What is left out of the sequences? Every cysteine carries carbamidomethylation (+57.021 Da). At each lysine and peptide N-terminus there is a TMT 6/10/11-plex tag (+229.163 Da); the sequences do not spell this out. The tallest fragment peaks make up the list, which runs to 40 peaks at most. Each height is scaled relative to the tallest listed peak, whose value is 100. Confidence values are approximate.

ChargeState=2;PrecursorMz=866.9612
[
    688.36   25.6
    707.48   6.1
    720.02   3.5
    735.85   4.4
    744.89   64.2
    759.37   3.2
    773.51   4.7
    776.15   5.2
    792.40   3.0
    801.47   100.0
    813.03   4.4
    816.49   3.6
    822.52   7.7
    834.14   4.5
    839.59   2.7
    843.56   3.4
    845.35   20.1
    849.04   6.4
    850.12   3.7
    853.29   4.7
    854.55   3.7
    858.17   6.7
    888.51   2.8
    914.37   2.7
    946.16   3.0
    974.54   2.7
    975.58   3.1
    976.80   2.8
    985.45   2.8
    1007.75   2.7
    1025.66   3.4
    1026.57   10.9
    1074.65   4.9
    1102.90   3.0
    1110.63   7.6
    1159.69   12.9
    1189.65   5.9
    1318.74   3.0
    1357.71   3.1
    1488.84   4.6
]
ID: SPESEGPIYEGLIL (fairly confident, 90%)
Mods: only the fixed ones | Monoisotopic mass: 1731.9134 Da | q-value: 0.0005 | From protein: Vacuolar protein sorting-associated protein 35 (Vps35, A0A8I6AI89) | Residues: 783-796 | Observed mass: 1731.908 Da | Stretches of unproven order: S1-E5, P7-I8, G11-L12
Assignments: 707.48: y6; 759.37: b5; 816.49: b6; 858.17: parent-H2O++; 974.54: y9; 1026.57: b8; 1189.65: b9; 1318.74: b10; 1357.71: b11-H2O; 1488.84: b12

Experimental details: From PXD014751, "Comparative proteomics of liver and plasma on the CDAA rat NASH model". Sample: Rattus norvegicus. Recorded for this sample: strain: Han Wistar (RjHan:WI); time: 12 weeks on diet; diet: CDAA and CSAA animals mixed in one TMT plex. Protein cleavage by trypsin. The measurements used Orbitrap Fusion Lumos as the mass spectrometer and CID for fragmentation. MS2 resolution: low (0.5 m/z tolerance).